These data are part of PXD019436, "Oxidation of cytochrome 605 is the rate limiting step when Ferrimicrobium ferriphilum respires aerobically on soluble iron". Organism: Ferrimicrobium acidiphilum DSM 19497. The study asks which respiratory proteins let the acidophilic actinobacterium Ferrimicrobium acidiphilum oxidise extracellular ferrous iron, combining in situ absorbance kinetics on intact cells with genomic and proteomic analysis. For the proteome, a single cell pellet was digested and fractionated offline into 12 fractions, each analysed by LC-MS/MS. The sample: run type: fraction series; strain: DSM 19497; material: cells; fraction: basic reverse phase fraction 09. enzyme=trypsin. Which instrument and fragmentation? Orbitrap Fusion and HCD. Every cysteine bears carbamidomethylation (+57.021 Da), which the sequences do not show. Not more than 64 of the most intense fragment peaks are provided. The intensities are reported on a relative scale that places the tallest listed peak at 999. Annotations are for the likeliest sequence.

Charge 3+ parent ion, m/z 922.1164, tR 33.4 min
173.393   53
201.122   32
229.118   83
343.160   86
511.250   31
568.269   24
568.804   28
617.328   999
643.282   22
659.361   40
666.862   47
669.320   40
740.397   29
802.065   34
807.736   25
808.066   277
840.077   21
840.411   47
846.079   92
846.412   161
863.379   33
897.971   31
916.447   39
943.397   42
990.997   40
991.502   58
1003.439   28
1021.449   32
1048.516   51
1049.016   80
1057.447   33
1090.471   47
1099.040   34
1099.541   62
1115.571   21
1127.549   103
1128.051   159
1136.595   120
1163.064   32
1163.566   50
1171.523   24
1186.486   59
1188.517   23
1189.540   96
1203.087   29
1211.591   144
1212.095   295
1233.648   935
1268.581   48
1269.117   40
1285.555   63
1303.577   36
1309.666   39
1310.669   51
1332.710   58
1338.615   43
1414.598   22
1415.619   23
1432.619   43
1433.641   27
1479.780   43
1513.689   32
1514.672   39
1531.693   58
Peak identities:
201.122 → a(2)
229.118 → b(2)
343.160 → b(3)
511.250 → b(5)
568.269 → b(6)
568.804 → y(11)²⁺
617.328 → y(12)²⁺
659.361 → y(6)
666.862 → y(13)²⁺
669.320 → b(7)
740.397 → y(14)²⁺
808.066 → y(24)³⁺
846.079 → y(25)³⁺
846.412 → y(25)³⁺+i
897.971 → y(17)²⁺
916.447 → prec-NH3³⁺
990.997 → y(19)²⁺
991.502 → y(19)²⁺+i
1048.516 → y(20)²⁺
1049.016 → y(20)²⁺+i
1057.447 → b(11)
1099.040 → y(21)²⁺
1099.541 → y(21)²⁺+i
1127.549 → y(22)²⁺
1128.051 → y(22)²⁺+i
1136.595 → y(11)
1163.064 → y(23)²⁺
1163.566 → y(23)²⁺+i
1186.486 → b(12)
1203.087 → y(24)-NH3²⁺
1211.591 → y(24)²⁺
1212.095 → y(24)²⁺+i
1233.648 → y(12)
1285.555 → b(13)
1332.710 → y(13)
1414.598 → b(14)-H2O
1432.619 → b(14)
1479.780 → y(14)
1513.689 → b(15)-H2O
1514.672 → b(15)-NH3
1531.693 → b(15)
Proposed sequence: VENPAGTN[Deamidated]GQ[Deamidated]SEVFVPPSGHVAGVWAR
Probability correct: 98%
Runners-up: nothing close
Monoisotopic mass: 2763.3253 Da | Precursor mass error: +0.8 ppm | Cleavages seen: 15 of 26 | Protein match: Phage tail sheath protein (FEAC_28460, A0A0D8FR14)